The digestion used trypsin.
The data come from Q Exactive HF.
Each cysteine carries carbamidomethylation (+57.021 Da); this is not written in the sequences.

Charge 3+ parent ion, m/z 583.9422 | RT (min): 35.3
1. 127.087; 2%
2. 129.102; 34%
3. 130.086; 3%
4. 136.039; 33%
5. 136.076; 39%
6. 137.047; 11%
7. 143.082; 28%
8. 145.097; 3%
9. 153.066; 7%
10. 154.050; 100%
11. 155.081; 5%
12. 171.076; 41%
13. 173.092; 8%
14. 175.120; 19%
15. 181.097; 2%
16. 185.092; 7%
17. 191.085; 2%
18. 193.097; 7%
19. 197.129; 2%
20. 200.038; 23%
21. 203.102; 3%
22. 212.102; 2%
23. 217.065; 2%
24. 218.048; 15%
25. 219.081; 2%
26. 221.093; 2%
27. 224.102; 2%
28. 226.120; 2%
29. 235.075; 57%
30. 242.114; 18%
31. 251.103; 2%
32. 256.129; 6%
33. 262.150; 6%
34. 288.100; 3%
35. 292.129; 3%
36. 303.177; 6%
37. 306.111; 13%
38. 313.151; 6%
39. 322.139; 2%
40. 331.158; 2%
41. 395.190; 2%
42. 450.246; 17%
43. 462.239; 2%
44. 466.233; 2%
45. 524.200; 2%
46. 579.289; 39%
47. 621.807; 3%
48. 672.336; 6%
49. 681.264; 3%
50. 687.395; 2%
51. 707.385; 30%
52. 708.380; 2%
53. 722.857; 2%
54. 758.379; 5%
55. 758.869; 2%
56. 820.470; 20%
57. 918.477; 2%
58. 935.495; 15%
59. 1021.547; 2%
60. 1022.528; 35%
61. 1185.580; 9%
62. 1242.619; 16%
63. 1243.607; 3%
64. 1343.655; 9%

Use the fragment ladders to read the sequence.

The precursor at m/z 583.9422 with charge 3+ has a neutral mass of 1748.805 Da.

With water plus a proton (19.018) as the starting point, the y ladder from the C-terminus reads:
y1 175.120: +156.102 = R
y2 303.177: +128.057 = Q
y3 450.246: +147.069 = F
y4 579.289: +129.043 = E
y5 707.385: +128.096 = K
y6 820.470: +113.085 = L/I
y7 935.495: +115.025 = D
y8 1022.528: +87.033 = S
y9 1185.580: +163.052 = Y
y10 1242.619: +57.039 = G
y11 1343.655: +101.036 = T
Last y ion to MH+: 406.16 = a gap (residues unknown)

The b ions, taken from the N-terminus, build up from a proton (1.007):
b2 235.075: +234.068 = a gap (could be M(+15.99) + S, in either order)
b3 306.111: +71.036 = A

Joining the ladders at b 306.111 and y 1343.655: 101.05 = T

These steps get as far as [gap 234.068]ATTGYSDLKEFQR, leaving the gaps open. Each L may be isoleucine.

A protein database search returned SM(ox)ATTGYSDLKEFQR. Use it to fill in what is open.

234.068: SM(ox), 234.067 by calculation
Total: 1748.804 Da calculated, 1748.805 Da from the precursor.

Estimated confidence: 0.99
Fragment ions:
* 136.076 = imm Y
* 145.097 = int AT-CO
* 155.081 = int AT-H2O
* 171.076 = b2-CH4SO
* 173.092 = int AT
* 175.120 = y1
* 185.092 = int TT-H2O
* 191.085 = int M(ox)A-CO
* 193.097 = int GY-CO
* 203.102 = int TT
* 217.065 = b2-H2O
* 219.081 = int M(ox)A
* 221.093 = int GY
* 235.075 = b2
* 242.114 = b3-CH4SO
* 251.103 = int YS
* 288.100 = b3-H2O
* 303.177 = y2
* 306.111 = b3
* 322.139 = int TGY
* 450.246 = y3
* 579.289 = y4
* 621.807 = y10++
* 672.336 = y11++
* 707.385 = y5
* 722.857 = y12++
* 758.379 = y13++
* 820.470 = y6
* 918.477 = y7-NH3
* 935.495 = y7
* 1022.528 = y8
* 1185.580 = y9
* 1242.619 = y10
* 1343.655 = y11